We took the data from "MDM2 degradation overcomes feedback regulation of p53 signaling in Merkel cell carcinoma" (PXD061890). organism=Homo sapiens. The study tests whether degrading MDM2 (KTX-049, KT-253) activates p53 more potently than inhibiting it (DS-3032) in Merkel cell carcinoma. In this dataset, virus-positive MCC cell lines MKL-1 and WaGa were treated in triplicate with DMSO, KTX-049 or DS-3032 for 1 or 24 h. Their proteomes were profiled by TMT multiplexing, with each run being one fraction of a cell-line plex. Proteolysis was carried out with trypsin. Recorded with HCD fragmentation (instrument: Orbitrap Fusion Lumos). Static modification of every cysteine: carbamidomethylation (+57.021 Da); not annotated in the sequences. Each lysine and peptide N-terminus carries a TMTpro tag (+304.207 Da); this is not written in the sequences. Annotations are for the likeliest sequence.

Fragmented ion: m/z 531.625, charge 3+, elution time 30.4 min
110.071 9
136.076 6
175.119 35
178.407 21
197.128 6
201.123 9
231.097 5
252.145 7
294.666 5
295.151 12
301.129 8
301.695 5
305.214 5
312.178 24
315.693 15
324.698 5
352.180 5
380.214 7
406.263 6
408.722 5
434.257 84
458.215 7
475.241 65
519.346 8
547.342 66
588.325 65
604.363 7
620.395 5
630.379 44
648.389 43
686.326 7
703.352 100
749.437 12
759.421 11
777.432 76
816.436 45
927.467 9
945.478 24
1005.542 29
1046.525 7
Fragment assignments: 110.071: immonium H | 136.076: immonium Y | 175.119: y(1) | 231.097: TE internal | 294.666: y(4)++ | 295.151: y(2)-NH3 | 301.129: YH internal | 305.214: cleaved tag | 312.178: y(2) | 352.180: y(5)++ | 406.263: a(1) | 408.722: y(6)++ | 434.257: b(1) | 458.215: y(3)-NH3 | 475.241: y(3) | 519.346: a(2) | 547.342: b(2) | 588.325: y(4) | 620.395: a(3) | 630.379: b(3)-H2O | 648.389: b(3) | 686.326: y(5)-NH3 | 703.352: y(5) | 749.437: a(4) | 759.421: b(4)-H2O | 777.432: b(4) | 816.436: y(6) | 927.467: y(7)-H2O | 945.478: y(7) | 1005.542: b(6) | 1046.525: y(8)
Candidates, best first:
1. ELTELDIYHR: 0.99
Chemical formula: C65[13C]7H114N16[15N]2O22
Monoisotopic mass: 1591.8531 Da
Matched intensity: 91%
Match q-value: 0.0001
Species: Homo sapiens
Neutral mass: 1591.853 Da